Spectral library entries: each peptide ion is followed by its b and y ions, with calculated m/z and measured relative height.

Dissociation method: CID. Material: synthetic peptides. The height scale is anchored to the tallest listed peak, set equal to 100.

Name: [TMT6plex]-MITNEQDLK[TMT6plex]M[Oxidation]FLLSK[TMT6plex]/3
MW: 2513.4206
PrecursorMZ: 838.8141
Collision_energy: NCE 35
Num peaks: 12
376.276 20 y1
463.308 40 y2
576.392 40 y3
689.476 40 y4
727.464 80 y8 2+
766.431 80 b9 2+
913.483 40 b11 2+
970.550 40 y12 2+
1021.074 20 y13 2+
1026.567 40 b13 2+
1061.513 100 b7
1077.616 20 y14 2+

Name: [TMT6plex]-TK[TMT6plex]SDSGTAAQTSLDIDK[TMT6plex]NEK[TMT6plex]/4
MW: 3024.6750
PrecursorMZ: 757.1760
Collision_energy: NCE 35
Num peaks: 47
331.218 2 b1
344.742 2 b2 2+
376.276 15 y1
388.258 2 b3 2+
445.771 89 b4 2+
488.813 83 y4 2+
489.287 47 b5 2+
505.318 6 y2
517.798 6 b6 2+
546.327 15 y5 2+
568.322 28 b7 2+
602.869 100 y6 2+
619.361 9 y3
631.023 4 y13 3+
639.359 30 b9 2+
660.382 17 y7 2+
664.705 2 y14 3+
683.712 2 y15 3+
688.476 4 b2
703.388 53 b10 2+
712.723 9 y16 3+
716.924 17 y8 2+
775.508 2 b3
780.076 4 y18 3+
797.428 9 b12 2+
803.114 2 b17 3+
841.129 4 b18 3+
874.993 19 y11 2+
884.143 13 b19 3+
890.535 11 b4
910.512 28 y12 2+
946.030 23 y13 2+
968.025 4 b15 2+
976.619 6 y4
977.567 4 b5
996.554 4 y14 2+
1025.065 4 y15 2+
1025.539 47 b16 2+
1034.588 2 b6
1068.581 64 y16 2+
1091.646 6 y5
1135.636 2 b7
1169.611 4 y18 2+
1204.730 4 y6
1206.673 4 b8
1277.710 4 b9
1319.757 2 y7

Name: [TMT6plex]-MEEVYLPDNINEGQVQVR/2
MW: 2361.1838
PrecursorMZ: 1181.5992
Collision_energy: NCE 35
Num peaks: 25
361.211 2 b1
490.253 10 b2
501.314 1 y4
619.296 33 b3
686.394 12 y6
718.364 37 b4
815.437 3 y7
881.428 72 b5
929.480 7 y8
994.512 65 b6
1042.564 4 y9
1156.607 37 y10
1206.591 18 b8
1271.634 4 y11
1320.634 2 b9
1368.687 100 y12
1433.718 4 b10
1481.771 22 y13
1547.761 2 b11
1644.834 20 y14
1676.804 4 b12
1743.902 7 y15
1861.884 1 b14
1872.945 3 y16
1960.952 1 b15

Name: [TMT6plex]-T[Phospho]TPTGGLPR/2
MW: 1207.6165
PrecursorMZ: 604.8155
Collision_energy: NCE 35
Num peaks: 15
175.119 4 y1
272.172 23 y2
349.203 1 y7 2+
385.256 3 y3
411.184 43 b1
442.277 6 y4
499.299 8 y5
512.232 11 b2
697.399 86 y7
710.332 2 b4
767.354 2 b5
798.447 100 y8
824.375 5 b6
937.459 40 b7
1034.512 2 b8

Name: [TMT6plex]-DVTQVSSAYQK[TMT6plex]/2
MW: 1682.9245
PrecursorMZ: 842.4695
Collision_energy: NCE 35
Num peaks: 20
345.197 40 b1
376.276 27 y1
444.266 25 b2
504.334 25 y2
545.313 21 b3
667.398 39 y3
673.372 60 b4
738.435 23 y4
772.440 68 b5
825.467 41 y5
859.472 18 b6
912.499 100 y6
946.504 12 b7
1011.567 41 y7
1017.541 19 b8
1139.626 22 y8
1180.605 22 b9
1240.673 42 y9
1308.663 13 b10
1339.742 18 y10

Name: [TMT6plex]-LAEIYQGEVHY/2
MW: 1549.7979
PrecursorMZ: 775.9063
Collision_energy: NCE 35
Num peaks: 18
319.140 23 y2
343.254 4 b1
414.291 2 b2
418.208 8 y3
543.334 11 b3
547.251 1 y4
604.273 9 y5
656.418 21 b4
685.369 100 b10 2+
819.481 18 b5
895.394 5 y7
947.540 24 b6
1004.561 5 b7
1008.479 6 y8
1133.604 59 b8
1137.521 3 y9
1208.558 5 y10
1232.672 100 b9

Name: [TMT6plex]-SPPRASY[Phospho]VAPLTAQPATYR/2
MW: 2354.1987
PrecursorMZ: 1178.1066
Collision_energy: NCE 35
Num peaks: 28
439.230 1 y3
607.320 16 y5
667.409 3 b4
735.378 5 y6
738.446 2 b5
806.416 7 y7
825.478 2 b6
874.950 2 b14 2+
907.463 8 y8
922.956 9 y16 2+
923.477 3 b15 2+
971.483 24 y17 2+
1020.547 100 y9
1068.508 2 b7
1091.051 3 b18 2+
1117.600 22 y10
1167.576 2 b8
1188.637 9 y11
1238.613 12 b9
1287.706 4 y12
1335.666 1 b10
1448.750 4 b11
1617.767 3 y14
1620.835 3 b13
1688.804 5 y15
1748.893 10 b14
1916.983 1 b16
1941.958 2 y17

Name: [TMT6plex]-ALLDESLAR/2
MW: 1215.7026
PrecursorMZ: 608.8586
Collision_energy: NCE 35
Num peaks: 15
175.119 3 y1
301.207 12 b1
359.240 1 y3
414.291 14 b2
446.272 36 y4
527.375 13 b3
575.315 100 y5
642.402 100 b4
690.342 9 y6
771.445 29 b5
803.426 14 y7
858.477 11 b6
916.510 15 y8
971.561 11 b7
1042.598 17 b8

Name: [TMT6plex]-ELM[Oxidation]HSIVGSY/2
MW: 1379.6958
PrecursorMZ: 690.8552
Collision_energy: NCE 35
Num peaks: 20
269.113 4 y2
326.135 2 y3
359.213 2 b1
381.693 5 y7 2+
422.215 42 b5 2+
425.203 9 y4
472.297 2 b2
478.757 48 b6 2+
528.292 100 b7 2+
538.287 3 y5
556.802 43 b8 2+
600.318 41 b9 2+
619.332 8 b3
625.319 3 y6
756.391 12 b4
762.378 3 y7
843.423 10 b5
956.507 31 b6
1022.498 2 y9
1055.576 5 b7

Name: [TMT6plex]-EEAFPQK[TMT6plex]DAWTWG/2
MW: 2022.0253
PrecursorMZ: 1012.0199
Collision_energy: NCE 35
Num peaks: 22
359.213 6 b1
488.255 19 b2
559.292 24 b3
644.869 9 b7 2+
702.382 100 b8 2+
706.361 35 b4
737.901 34 b9 2+
803.414 1 b5
830.940 55 b10 2+
881.464 42 b11 2+
931.472 4 b6
974.504 24 b12 2+
1092.568 4 y7
1220.626 1 y8
1288.730 2 b7
1317.679 35 y9
1403.757 4 b8
1464.747 7 y10
1474.794 2 b9
1535.784 4 y11
1660.874 1 b10
1664.827 3 y12

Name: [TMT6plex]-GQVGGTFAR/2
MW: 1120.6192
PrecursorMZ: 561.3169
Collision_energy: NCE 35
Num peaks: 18
175.119 34 y1
246.156 5 y2
247.640 1 y4 2+
287.192 21 b1
304.661 6 y6 2+
393.224 9 y3
415.250 81 b2
494.272 7 y4
514.319 54 b3
551.294 28 y5
571.340 19 b4
608.315 67 y6
628.362 22 b5
707.383 42 y7
729.409 82 b6
835.442 22 y8
876.478 73 b7
947.515 100 b8